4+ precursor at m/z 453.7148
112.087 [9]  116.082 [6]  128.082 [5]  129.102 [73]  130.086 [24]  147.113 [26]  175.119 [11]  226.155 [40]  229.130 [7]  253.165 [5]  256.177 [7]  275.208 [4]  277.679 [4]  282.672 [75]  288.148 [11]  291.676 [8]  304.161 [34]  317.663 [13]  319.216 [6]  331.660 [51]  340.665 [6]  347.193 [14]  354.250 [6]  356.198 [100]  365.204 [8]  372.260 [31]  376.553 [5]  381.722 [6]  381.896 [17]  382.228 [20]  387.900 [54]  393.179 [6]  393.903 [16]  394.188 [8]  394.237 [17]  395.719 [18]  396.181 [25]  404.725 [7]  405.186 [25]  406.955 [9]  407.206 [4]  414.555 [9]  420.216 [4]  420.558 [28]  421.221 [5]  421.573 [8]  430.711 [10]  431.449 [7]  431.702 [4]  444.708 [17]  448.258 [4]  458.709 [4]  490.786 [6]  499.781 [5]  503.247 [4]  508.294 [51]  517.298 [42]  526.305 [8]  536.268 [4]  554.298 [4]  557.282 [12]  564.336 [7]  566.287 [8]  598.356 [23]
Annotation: -
Top candidate: no peptide assigned

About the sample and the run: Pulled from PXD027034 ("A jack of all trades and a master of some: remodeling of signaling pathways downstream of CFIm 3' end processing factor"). Source organism: Homo sapiens. Recorded for this sample: material: cultured cells (cell line). MS/MS acquired on Q Exactive HF.